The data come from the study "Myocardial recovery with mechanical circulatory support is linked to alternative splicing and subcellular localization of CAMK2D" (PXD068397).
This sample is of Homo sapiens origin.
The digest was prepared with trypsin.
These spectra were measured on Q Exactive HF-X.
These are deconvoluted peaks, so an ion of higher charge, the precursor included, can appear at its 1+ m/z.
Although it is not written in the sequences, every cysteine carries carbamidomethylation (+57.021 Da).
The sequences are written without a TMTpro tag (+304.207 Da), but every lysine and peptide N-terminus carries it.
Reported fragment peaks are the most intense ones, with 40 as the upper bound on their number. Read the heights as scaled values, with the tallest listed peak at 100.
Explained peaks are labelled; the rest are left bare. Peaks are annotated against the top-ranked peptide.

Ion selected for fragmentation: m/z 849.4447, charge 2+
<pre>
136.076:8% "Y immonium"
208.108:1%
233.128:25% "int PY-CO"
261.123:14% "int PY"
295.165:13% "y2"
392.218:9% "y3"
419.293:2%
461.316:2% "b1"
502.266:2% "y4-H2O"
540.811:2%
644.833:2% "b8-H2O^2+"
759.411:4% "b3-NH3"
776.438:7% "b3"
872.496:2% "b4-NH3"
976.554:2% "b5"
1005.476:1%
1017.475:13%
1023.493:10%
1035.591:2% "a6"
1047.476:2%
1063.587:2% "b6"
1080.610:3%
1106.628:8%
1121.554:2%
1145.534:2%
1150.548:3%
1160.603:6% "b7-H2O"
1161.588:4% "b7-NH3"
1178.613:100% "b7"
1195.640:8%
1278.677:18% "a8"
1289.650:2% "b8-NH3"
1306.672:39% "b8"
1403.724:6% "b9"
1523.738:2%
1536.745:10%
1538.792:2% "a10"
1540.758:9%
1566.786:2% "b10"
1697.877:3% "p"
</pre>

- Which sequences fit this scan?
  RWELSSDQPYL (99%)